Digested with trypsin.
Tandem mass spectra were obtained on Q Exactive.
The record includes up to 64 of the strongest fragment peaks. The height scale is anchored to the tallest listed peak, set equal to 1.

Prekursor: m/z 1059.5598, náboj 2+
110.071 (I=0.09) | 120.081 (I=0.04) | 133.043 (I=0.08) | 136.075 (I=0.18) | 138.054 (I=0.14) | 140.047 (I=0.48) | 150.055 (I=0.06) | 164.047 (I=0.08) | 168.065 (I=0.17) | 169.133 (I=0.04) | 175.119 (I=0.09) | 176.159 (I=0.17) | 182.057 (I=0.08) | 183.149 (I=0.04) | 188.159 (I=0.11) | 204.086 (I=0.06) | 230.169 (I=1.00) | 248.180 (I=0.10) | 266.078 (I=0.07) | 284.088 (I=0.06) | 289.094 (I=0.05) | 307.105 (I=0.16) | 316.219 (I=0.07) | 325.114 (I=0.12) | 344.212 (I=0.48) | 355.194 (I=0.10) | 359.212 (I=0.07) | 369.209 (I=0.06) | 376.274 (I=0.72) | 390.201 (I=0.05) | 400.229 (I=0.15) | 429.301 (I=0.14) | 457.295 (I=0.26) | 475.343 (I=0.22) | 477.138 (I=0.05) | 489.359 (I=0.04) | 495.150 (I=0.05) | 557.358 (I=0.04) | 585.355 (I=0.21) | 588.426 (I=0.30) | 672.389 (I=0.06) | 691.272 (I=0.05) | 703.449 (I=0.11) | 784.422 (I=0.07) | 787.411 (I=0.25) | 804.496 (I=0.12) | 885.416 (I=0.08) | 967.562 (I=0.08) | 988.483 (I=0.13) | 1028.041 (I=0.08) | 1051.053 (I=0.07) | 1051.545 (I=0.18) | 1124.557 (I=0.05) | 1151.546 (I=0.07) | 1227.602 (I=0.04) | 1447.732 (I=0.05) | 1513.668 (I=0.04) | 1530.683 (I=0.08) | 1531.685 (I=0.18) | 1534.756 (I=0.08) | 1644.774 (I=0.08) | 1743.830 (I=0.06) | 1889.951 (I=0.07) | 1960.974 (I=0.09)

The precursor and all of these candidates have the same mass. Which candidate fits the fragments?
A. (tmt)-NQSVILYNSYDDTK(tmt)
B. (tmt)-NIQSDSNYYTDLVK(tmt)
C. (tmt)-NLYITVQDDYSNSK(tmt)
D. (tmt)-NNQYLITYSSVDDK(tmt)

(B)
How many b and y ions match? 2 for A, 14 for B, 3 for C and 2 for D.

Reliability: 99%
Labelled peaks: 376.274 (y1) | 475.343 (y2) | 588.426 (y3) | 703.449 (y4) | 804.496 (y5) | 967.562 (y6) | 344.212 (b1) | 457.295 (b2) | 585.355 (b3) | 672.389 (b4) | 787.411 (b5) | 988.483 (b7) | 1151.546 (b8) | 1530.683 (b11) | 1644.774 (y12-NH3) | 1513.668 (b11-NH3) | 316.219 (a1) | 429.301 (a2) | 557.358 (a3) | 136.075 (immonium Y) | 230.169 (tag ion)